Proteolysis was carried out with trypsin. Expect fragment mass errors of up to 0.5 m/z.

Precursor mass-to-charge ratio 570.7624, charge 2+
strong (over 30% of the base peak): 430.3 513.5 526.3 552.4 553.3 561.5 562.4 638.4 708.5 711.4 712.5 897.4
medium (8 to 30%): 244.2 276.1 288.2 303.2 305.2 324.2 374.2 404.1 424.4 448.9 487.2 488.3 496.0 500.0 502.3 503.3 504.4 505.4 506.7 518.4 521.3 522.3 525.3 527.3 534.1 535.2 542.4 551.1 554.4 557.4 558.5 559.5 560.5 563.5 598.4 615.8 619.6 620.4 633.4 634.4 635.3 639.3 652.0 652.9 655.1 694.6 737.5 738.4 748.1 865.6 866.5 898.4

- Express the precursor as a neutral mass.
  1139.510 Da [(m/z − 1.00728) × 2].

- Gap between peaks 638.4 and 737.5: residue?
  The gap comes to 99.1. The residue that fits is valine (V), residue mass 99.1.

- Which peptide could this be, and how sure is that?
  DC[Carbamidomethyl]QVAHWPK
Conf.: secure
Competing matches: none found

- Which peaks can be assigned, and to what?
  244.2 [y2]; 276.1 [b2]; 404.1 [b3]; 430.3 [y3]; 503.3 [b4]; 513.5 [y8^2]; 561.5 [parent-18^2]; 638.4 [y5]; 639.3 [y5 M+1]; 711.4 [b6]; 737.5 [y6]; 738.4 [y6 M+1]; 865.6 [y7]; 866.5 [y7 M+1]; 897.4 [b7]; 898.4 [b7 M+1]

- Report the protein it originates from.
  MYND-type domain-containing protein (CHLRE_03g150700v5, A0A2K3DVN0), residues 364 to 372.

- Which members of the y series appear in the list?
  y2, y3, y5, y6, y7 and y8.